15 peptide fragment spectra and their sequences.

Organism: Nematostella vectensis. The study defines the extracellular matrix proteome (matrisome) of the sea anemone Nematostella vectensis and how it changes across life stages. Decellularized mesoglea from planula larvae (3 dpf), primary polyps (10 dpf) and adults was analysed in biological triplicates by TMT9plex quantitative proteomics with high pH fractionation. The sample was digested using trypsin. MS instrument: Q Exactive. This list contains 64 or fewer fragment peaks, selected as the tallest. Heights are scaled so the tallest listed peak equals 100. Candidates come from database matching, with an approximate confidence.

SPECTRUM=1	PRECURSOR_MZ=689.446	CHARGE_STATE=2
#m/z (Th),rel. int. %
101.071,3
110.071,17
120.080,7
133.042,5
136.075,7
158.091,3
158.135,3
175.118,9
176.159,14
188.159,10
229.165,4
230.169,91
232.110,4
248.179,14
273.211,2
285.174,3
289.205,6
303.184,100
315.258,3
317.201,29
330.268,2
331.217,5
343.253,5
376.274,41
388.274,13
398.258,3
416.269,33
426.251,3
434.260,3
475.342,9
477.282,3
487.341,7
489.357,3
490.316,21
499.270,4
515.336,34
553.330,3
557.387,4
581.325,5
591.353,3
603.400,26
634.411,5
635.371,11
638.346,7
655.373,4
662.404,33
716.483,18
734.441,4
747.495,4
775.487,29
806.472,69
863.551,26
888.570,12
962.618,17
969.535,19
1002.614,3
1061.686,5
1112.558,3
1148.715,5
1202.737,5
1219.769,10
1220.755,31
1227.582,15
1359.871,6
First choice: (+229.16)-SVVFIINK(+229.16)
Chance of being right: 99%
Assigned peaks:
mz,ion
120.080,immonium F
230.169,intact tag
289.205,a1
317.201,b1
376.274,y1
388.274,a2
398.258,b2-H2O
416.269,b2
487.341,a3
490.316,y2
515.336,b3
603.400,y3
634.411,a4
662.404,b4
716.483,y4
747.495,a5
775.487,b5
863.551,y5
888.570,b6
962.618,y6
1002.614,b7
1061.686,y7

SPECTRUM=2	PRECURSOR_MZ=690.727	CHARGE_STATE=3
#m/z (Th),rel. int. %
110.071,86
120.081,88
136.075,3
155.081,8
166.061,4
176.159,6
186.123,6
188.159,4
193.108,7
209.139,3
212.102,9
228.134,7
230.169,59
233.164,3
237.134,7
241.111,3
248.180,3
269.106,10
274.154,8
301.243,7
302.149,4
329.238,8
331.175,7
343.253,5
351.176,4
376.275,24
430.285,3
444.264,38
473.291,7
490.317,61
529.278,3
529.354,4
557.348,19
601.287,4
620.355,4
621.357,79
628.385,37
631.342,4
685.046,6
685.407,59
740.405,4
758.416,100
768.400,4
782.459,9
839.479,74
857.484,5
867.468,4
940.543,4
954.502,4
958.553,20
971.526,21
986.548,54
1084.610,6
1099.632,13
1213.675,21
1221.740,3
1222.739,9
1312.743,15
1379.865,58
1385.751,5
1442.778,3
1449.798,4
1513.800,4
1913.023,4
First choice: (+229.16)-VDIAGPGFINVHMNK(+229.16)
Chance of being right: 99%
Assigned peaks:
mz,ion
110.071,immonium H
120.081,immonium F
155.081,internal GP
209.139,internal VH-CO
212.102,internal GPG
228.134,internal IN
230.169,intact tag
237.134,internal VH
241.111,internal HM-CO
269.106,internal HM
301.243,a1
302.149,internal PGF
329.238,b1
351.176,internal NVH
376.275,y1
444.264,b2
473.291,y2-NH3
490.317,y2
529.278,internal PGFIN
529.354,a3
557.348,b3
621.357,y3
628.385,b4
685.046,precursor-NH3 3+
685.407,b5
740.405,y4-H2O
758.416,y4
782.459,b6
839.479,b7
857.484,y5
954.502,y6-NH3
958.553,a8
971.526,y6
986.548,b8
1084.610,y7
1099.632,b9
1213.675,b10
1312.743,b11
1385.751,y10
1442.778,y11
1449.798,b12
1513.800,y12

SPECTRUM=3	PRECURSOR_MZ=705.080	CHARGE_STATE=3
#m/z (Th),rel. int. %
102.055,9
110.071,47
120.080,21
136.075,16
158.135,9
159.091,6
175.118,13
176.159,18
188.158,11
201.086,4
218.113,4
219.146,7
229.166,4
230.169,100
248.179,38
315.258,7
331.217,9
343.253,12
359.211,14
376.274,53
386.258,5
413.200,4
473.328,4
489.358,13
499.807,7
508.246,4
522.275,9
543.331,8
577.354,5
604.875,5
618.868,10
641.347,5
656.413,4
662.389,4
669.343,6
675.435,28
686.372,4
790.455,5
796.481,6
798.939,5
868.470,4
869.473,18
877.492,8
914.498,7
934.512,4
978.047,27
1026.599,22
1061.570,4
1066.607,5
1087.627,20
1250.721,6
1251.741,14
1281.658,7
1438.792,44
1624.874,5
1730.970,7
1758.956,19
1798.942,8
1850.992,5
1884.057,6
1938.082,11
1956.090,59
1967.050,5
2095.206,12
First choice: (+229.16)-EYFK(+229.16)PLSDWLK(+229.16)
Chance of being right: 99%
Assigned peaks:
mz,ion
102.055,immonium E
120.080,immonium F
136.075,immonium Y
159.091,immonium W
230.169,intact tag
331.217,a1
359.211,b1
376.274,y1
413.200,internal PLSD
489.358,y2
522.275,b2
618.868,b6 2+
641.347,a3
662.389,b7 2+
669.343,b3
675.435,y3
790.455,y4
796.481,y9 2+
869.473,b10 2+
877.492,y5
1026.599,b4
1087.627,y7
1438.792,b8
1624.874,b9

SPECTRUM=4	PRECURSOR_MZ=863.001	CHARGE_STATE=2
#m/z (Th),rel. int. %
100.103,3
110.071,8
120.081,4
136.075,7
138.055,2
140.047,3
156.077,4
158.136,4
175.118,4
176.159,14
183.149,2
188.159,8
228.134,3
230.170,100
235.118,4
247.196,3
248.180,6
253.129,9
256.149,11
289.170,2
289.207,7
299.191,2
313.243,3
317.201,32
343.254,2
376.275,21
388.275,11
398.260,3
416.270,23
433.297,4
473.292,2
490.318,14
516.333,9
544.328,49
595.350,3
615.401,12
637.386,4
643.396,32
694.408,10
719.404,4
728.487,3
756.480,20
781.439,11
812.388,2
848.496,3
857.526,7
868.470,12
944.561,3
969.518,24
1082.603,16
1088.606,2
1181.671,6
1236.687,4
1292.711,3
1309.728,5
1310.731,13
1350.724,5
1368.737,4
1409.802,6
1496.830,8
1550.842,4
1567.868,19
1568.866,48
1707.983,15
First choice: (+229.16)-SVQVITSSGFNK(+229.16)
Chance of being right: 99%
Assigned peaks:
mz,ion
120.081,immonium F
228.134,internal VQ
230.170,intact tag
289.207,a1
317.201,b1
376.275,y1
388.275,a2
398.260,b2-H2O
416.270,b2
473.292,y2-NH3
490.318,y2
516.333,a3
544.328,b3
615.401,a4
637.386,y3
643.396,b4
694.408,y4
728.487,a5
756.480,b5
781.439,y5
857.526,b6
868.470,y6
944.561,b7
969.518,y7
1082.603,y8
1088.606,b9
1181.671,y9
1292.711,y10-NH3
1309.728,y10

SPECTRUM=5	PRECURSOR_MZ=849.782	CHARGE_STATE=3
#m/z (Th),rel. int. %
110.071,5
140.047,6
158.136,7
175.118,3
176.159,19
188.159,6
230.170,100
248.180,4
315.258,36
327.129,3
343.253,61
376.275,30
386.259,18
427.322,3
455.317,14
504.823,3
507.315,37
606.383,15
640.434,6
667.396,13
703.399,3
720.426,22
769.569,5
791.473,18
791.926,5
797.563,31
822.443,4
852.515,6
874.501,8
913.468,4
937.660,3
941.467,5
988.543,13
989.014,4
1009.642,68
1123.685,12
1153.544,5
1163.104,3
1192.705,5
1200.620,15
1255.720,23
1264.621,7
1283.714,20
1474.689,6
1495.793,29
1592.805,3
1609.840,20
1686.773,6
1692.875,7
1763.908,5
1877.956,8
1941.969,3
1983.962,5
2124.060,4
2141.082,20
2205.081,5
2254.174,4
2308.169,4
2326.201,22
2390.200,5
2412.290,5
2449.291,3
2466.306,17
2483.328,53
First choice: (+229.16)-LPK(+229.16)PDNC(+57.02)PDNM(+15.99)ANVMK(+229.16)
Chance of being right: 99%
Assigned peaks:
mz,ion
230.170,intact tag
315.258,a1
327.129,internal PDN
343.253,b1
376.275,y1
427.322,internal PK(+229.16)-CO
455.317,internal PK(+229.16)
507.315,y2
606.383,y3
667.396,internal PK(+229.16)PD
703.399,y4-NH3
720.426,y4
769.569,a3
797.563,b3
874.501,y6-CH4SO
941.467,internal PK(+229.16)PDNC(+57.02)
988.543,y7-CH4SO
1009.642,b5
1123.685,b6
1200.620,y9-CH4SO
1255.720,a7
1264.621,y9
1283.714,b7
1474.689,y11-CH4SO
1495.793,b9
1592.805,b10-NH3
1609.840,b10
1686.773,y13-CH4SO
1692.875,b11-CH4SO
1763.908,b12-CH4SO
1877.956,b13-CH4SO
2141.082,y15-CH4SO
2205.081,y15

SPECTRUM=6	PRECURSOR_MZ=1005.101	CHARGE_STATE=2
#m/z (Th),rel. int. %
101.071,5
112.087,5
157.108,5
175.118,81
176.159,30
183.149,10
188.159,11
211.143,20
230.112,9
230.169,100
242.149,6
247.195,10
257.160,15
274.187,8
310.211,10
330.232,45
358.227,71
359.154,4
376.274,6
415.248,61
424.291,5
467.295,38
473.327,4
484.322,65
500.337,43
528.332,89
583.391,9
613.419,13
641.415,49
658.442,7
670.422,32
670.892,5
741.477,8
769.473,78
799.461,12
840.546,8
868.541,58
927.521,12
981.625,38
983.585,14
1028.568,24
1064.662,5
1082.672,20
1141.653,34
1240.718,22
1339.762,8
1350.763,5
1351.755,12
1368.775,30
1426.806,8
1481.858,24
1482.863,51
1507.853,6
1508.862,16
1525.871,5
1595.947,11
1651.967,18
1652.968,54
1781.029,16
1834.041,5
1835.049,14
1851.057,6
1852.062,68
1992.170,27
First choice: (+229.16)-QGLLQVLTQESVPLVR
Chance of being right: 99%
Assigned peaks:
mz,ion
101.071,immonium Q
112.087,immonium R-NH3
157.108,y1-H2O
175.118,y1
183.149,internal PL-CO
211.143,internal PL
230.112,internal TQ
230.169,intact tag
242.149,internal LQ
257.160,y2-NH3
274.187,y2
310.211,internal VPL
330.232,a1
358.227,b1
359.154,internal TQE
415.248,b2
467.295,y4-NH3
484.322,y4
500.337,a3
528.332,b3
583.391,y5
613.419,a4
641.415,b4
670.422,y6
741.477,a5
769.473,b5
799.461,y7
840.546,a6
868.541,b6
927.521,y8
981.625,b7
1028.568,y9
1064.662,b8-H2O
1082.672,b8
1141.653,y10
1240.718,y11
1339.762,b10
1350.763,y12-H2O
1351.755,y12-NH3
1368.775,y12
1426.806,b11
1481.858,y13
1507.853,b12-H2O
1525.871,b12
1651.967,y15

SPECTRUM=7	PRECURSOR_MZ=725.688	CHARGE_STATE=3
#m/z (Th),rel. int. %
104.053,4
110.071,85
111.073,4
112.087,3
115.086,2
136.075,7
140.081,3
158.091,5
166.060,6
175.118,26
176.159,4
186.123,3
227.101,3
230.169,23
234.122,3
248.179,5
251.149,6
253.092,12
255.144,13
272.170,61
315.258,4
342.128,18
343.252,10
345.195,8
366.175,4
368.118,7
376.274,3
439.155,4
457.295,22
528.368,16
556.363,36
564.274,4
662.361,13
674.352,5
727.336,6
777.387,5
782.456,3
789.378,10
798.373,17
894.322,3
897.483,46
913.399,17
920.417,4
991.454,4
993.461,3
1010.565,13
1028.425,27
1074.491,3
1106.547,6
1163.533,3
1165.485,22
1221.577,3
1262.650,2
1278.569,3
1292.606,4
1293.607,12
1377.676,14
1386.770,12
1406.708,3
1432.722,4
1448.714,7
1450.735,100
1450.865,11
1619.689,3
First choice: (+229.16)-INVPEDIHDDAYYEPR
Chance of being right: 99%
Assigned peaks:
mz,ion
110.071,immonium H
111.073,immonium H iso1
112.087,immonium R-NH3
136.075,immonium Y
158.091,y1-NH3
175.118,y1
227.101,internal PE
230.169,intact tag
251.149,internal IH
253.092,internal HD
255.144,y2-NH3
272.170,y2
315.258,a1
342.128,internal PED
343.252,b1
366.175,internal DIH
368.118,internal HDD
439.155,internal HDDA
457.295,b2
528.368,a3
556.363,b3
564.274,y4
727.336,y5
782.456,b5
798.373,y6
897.483,b6
913.399,y7
1010.565,b7
1028.425,y8
1165.485,y9
1262.650,b9
1278.569,y10
1377.676,b10
1448.714,b11
1619.689,y13

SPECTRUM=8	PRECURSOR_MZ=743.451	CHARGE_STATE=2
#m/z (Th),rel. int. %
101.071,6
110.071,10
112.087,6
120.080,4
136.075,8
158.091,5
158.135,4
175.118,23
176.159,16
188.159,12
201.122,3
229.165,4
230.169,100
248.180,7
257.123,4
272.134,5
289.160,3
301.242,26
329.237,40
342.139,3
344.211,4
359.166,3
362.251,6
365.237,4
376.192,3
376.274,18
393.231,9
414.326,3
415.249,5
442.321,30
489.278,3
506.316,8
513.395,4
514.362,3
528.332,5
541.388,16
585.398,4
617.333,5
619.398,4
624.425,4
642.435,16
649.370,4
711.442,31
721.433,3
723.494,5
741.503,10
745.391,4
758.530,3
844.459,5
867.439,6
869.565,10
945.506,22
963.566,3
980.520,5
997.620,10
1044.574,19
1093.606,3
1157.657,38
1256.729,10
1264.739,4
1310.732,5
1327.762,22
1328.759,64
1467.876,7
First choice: (+229.16)-VLVTVQQLSNR
Chance of being right: 99%
Assigned peaks:
mz,ion
101.071,immonium Q
112.087,immonium R-NH3
158.091,y1-NH3
175.118,y1
201.122,internal VT
230.169,intact tag
257.123,internal QQ
272.134,y2-NH3
289.160,y2
301.242,a1
329.237,b1
359.166,y3-NH3
376.192,y3
414.326,a2
442.321,b2
489.278,y4
513.395,a3
541.388,b3
617.333,y5
624.425,b4-H2O
642.435,b4
723.494,b5-H2O
741.503,b5
745.391,y6
844.459,y7
869.565,b6
945.506,y8
997.620,b7
1044.574,y9
1157.657,y10

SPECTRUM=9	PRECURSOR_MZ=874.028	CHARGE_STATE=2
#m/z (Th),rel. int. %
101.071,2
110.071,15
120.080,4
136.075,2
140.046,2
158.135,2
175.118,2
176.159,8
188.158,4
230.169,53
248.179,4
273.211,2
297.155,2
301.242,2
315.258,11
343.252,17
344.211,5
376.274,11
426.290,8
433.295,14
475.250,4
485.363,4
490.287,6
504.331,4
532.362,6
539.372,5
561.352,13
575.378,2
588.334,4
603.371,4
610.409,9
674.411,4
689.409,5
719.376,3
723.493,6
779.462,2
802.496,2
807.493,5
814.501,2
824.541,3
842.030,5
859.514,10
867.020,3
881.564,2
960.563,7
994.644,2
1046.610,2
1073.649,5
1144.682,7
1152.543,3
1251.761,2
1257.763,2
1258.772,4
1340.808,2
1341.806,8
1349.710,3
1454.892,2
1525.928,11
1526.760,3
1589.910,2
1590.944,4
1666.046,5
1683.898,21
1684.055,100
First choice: (+229.16)-LM(+15.99)IALTGLQGAGK(+229.16)
Chance of being right: 99%
Assigned peaks:
mz,ion
101.071,immonium Q
230.169,intact tag
315.258,a1
343.252,b1
376.274,y1
426.290,b2-CH4SO
433.295,y2
490.287,b2
504.331,y3
539.372,b3-CH4SO
561.352,y4
575.378,a3
603.371,b3
610.409,b4-CH4SO
674.411,b4
689.409,y5
723.493,b5-CH4SO
802.496,y6
824.541,b6-CH4SO
842.030,precursor-CH4SO 2+
859.514,y7
881.564,b7-CH4SO
960.563,y8
994.644,b8-CH4SO
1073.649,y9
1144.682,y10
1257.763,y11
1340.808,y12-CH4SO

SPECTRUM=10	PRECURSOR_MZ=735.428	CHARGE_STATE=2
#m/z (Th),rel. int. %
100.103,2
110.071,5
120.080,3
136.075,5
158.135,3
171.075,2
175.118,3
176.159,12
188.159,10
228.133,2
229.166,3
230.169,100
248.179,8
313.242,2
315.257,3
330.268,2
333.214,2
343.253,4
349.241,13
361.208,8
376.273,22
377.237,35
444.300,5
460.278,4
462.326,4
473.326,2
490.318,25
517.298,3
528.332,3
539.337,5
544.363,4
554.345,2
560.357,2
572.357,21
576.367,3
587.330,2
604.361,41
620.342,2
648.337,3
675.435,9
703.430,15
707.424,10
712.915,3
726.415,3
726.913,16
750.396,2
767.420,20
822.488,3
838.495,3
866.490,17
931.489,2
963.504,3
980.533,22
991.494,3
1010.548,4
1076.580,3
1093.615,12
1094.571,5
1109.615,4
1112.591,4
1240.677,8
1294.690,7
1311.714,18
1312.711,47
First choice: (+229.16)-FINVYNNK(+229.16)
Chance of being right: 99%
Assigned peaks:
mz,ion
120.080,immonium F
136.075,immonium Y
228.133,internal IN
230.169,intact tag
349.241,a1
376.273,y1
377.237,b1
462.326,a2
490.318,b2
576.367,a3
587.330,b3-NH3
604.361,b3
675.435,a4
703.430,b4
726.415,precursor-H2O 2+
726.913,precursor-NH3 2+
750.396,y4-NH3
767.420,y4
838.495,a5
866.490,b5
963.504,b6-NH3
980.533,b6
1093.615,y7
1094.571,b7

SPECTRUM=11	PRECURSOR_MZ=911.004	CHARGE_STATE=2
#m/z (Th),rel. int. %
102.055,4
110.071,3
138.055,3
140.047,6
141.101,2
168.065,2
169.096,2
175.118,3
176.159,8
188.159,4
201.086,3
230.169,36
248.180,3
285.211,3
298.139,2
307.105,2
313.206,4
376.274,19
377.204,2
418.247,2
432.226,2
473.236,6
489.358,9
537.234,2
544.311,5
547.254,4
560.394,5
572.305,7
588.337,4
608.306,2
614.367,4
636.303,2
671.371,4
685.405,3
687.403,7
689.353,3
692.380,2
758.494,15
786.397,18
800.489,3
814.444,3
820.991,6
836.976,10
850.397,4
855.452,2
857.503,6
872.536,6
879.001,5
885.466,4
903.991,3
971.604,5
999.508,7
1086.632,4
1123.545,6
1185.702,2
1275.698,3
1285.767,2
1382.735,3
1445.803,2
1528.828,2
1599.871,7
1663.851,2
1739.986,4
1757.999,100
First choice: (+229.16)-M(+15.99)C(+57.02)VVDVNPTALK(+229.16)
Chance of being right: 99%
Assigned peaks:
mz,ion
230.169,intact tag
376.274,y1
377.204,b1
473.236,b2-CH4SO
489.358,y2
537.234,b2
560.394,y3
572.305,b3-CH4SO
608.306,a3
636.303,b3
671.371,b4-CH4SO
758.494,y5
786.397,b5-CH4SO
850.397,b5
872.536,y6
879.001,precursor-CH4SO 2+
885.466,b6-CH4SO
971.604,y7
999.508,b7-CH4SO
1086.632,y8
1185.702,y9

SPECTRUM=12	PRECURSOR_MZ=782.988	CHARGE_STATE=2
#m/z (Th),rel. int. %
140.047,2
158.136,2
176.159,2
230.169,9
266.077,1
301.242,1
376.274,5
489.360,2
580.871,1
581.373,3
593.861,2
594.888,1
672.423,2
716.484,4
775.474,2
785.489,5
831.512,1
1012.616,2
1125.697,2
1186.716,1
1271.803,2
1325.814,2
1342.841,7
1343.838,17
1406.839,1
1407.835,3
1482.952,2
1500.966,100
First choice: (+229.16)-M(+15.99)K(+229.16)DNLIK(+229.16)
Chance of being right: 90%
Assigned peaks:
mz,ion
230.169,intact tag
376.274,y1
489.360,y2
594.888,y6 2+
716.484,y4
785.489,b3-CH4SO
831.512,y5
1012.616,b5-CH4SO
1125.697,b6-CH4SO

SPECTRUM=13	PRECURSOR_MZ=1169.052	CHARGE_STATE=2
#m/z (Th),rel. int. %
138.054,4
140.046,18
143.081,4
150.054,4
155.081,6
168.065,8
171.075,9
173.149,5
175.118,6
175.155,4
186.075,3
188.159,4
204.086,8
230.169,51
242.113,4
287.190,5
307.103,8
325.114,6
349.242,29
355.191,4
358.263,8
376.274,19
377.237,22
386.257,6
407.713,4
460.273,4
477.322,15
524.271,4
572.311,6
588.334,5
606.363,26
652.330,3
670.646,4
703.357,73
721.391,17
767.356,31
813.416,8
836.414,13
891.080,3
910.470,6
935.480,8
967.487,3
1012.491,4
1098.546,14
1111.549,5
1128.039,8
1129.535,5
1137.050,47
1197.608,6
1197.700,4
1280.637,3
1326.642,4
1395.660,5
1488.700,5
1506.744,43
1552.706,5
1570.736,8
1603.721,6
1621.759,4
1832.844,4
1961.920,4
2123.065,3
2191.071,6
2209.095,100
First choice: (+229.16)-FM(+15.99)QDPM(+15.99)EVYVDDETK(+229.16)
Chance of being right: 99%
Assigned peaks:
mz,ion
230.169,intact tag
349.242,a1
358.263,y1-H2O
376.274,y1
377.237,b1
460.273,b2-CH4SO
477.322,y2
524.271,b2
588.334,b3-CH4SO
606.363,y3
652.330,b3
703.357,b4-CH4SO
721.391,y4
767.356,b4
836.414,y5
935.480,y6
1098.546,y7
1137.050,precursor-CH4SO 2+
1197.608,y8
1506.744,y11-CH4SO
1552.706,b11-CH4SO
1570.736,y11

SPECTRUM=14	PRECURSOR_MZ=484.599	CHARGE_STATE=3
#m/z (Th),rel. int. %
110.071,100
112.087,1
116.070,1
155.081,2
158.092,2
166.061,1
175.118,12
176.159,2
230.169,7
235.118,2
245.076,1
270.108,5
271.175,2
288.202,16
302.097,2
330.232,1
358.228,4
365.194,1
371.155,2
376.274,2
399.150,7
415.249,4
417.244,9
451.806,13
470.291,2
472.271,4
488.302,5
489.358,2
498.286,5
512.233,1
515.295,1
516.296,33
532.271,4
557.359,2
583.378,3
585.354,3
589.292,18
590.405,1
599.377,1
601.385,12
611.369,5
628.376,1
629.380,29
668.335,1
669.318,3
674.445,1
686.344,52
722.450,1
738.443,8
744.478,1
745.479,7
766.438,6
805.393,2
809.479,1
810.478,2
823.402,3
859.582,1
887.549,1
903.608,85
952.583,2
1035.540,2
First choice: (+229.16)-QGTLHPGDEIR
Chance of being right: 99%
Assigned peaks:
mz,ion
110.071,immonium H
112.087,immonium R-NH3
155.081,internal PG
158.092,y1-NH3
175.118,y1
230.169,intact tag
235.118,internal HP
245.076,internal DE
270.108,internal PGD
271.175,y2-NH3
288.202,y2
302.097,internal GDE
330.232,a1
358.228,b1
399.150,internal PGDE
415.249,b2
417.244,y3
488.302,a3
498.286,b3-H2O
512.233,internal PGDEI
516.296,b3
532.271,y4
589.292,y5
601.385,a4
611.369,b4-H2O
629.380,b4
668.335,y6-H2O
669.318,y6-NH3
686.344,y6
738.443,a5
766.438,b5
805.393,y7-H2O
823.402,y7
1035.540,b8

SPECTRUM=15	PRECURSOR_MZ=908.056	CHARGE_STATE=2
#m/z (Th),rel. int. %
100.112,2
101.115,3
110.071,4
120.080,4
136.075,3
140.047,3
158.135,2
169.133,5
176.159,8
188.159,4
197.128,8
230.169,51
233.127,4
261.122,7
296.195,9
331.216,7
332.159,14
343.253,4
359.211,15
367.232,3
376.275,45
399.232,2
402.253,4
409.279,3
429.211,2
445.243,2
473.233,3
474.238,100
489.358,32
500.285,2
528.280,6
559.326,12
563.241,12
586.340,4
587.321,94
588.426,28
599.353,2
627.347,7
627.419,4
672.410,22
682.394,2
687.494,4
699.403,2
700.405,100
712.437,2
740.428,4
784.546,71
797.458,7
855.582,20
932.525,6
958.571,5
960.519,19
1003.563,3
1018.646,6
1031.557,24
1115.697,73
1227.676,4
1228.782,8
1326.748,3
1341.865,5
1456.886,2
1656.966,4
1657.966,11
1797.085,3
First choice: (+229.16)-EDLLPYAPVVLK(+229.16)
Chance of being right: 99%
Assigned peaks:
mz,ion
136.075,immonium Y
169.133,internal PV-CO
197.128,internal PV
230.169,intact tag
233.127,internal PY-CO
261.122,internal PY
296.195,internal PVV
331.216,a1
332.159,internal PYA
359.211,b1
367.232,internal APVV
376.275,y1
409.279,internal PVVL
429.211,internal PYAP
445.243,internal LPYA
474.238,b2
489.358,y2
528.280,internal PYAPV
559.326,a3
587.321,b3
588.426,y3
627.347,internal PYAPVV
672.410,a4
682.394,b4-H2O
687.494,y4
700.405,b4
784.546,y5
797.458,b5
855.582,y6
932.525,a6
960.519,b6
1003.563,a7
1018.646,y7
1031.557,b7
1115.697,y8
1227.676,b9
1228.782,y9
1326.748,b10
1341.865,y10
1456.886,y11